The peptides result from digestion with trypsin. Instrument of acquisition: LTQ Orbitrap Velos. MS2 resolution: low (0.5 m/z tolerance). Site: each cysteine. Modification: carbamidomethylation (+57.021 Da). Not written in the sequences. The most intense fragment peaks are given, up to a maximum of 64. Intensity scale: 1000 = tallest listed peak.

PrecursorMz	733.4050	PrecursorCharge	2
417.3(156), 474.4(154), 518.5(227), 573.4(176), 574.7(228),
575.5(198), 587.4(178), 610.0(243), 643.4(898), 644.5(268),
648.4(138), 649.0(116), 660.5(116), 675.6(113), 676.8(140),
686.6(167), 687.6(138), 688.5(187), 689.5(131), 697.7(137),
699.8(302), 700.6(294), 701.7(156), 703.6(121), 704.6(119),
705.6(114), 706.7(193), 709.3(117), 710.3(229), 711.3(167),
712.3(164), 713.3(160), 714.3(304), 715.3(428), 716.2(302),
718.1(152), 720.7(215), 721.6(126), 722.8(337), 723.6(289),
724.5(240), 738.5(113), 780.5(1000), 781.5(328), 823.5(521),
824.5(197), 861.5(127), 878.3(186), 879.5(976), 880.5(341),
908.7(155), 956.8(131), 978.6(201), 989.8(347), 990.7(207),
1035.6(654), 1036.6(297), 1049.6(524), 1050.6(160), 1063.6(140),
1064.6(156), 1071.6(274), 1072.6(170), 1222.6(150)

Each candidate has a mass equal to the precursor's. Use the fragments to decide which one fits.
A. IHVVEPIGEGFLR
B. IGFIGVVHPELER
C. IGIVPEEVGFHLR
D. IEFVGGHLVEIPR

IGFIGVVHPELER, listed as B. b and y ion matches: 2 for A, 14 for B, 3 for C and 1 for D.

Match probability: 0.99
Matched peaks:
417.3	y3
518.5	y9++
587.4	b6
643.4	y5
644.5	y5 isotope
648.4	y11++
780.5	y6
781.5	y6 isotope
823.5	b8
824.5	b8 isotope
861.5	y7-H2O
879.5	y7
880.5	y7 isotope
978.6	y8
1035.6	y9
1036.6	y9 isotope
1049.6	b10
1050.6	b10 isotope